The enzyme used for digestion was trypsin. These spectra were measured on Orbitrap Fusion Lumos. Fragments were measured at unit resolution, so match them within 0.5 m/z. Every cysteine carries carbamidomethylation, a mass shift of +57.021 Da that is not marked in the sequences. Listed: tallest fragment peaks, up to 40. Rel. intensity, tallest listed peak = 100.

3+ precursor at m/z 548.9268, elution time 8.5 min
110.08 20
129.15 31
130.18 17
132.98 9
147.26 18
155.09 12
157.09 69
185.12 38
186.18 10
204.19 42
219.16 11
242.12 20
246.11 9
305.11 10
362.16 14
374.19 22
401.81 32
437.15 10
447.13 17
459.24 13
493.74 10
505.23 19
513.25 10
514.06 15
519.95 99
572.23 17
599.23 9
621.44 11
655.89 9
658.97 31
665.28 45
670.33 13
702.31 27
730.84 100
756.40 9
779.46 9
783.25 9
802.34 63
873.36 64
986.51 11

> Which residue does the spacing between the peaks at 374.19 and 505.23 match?
The gap is 131.04, which matches methionine (M), residue mass 131.04.

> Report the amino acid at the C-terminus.
Lysine, K.

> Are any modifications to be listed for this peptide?
No modification to report.

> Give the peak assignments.
204.19 -> y2+ | 374.19 -> y4+ | 505.23 -> y5+ | 665.28 -> y6+ | 802.34 -> y7+ | 401.81 -> y7++ | 873.36 -> y8+ | 437.15 -> y8++ | 986.51 -> y9+ | 493.74 -> y9++ | 658.97 -> y12++ | 702.31 -> y13++ | 730.84 -> y14++ | 779.46 -> y15++ | 519.95 -> y15+++ | 185.12 -> b2+ | 242.12 -> b3+ | 129.15 -> y1-H2O+ | 655.89 -> b13-H2O++ | 157.09 -> a2+ | 110.08 -> Imm-H

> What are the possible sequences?
1) SPGSGCILAHCMGLGK (prob. 99%)

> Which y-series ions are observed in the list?
y2, y4, y5, y6, y7, y8, y9, y12, y13, y14 and y15.

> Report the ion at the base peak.
The signal at m/z 730.84 is annotated y14++: the last 14 residues (GSGCILAHCMGLGK), charge 2+.

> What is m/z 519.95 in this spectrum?
It is y15+++ at m/z 519.95: the last 15 residues (PGSGCILAHCMGLGK), charge 3+.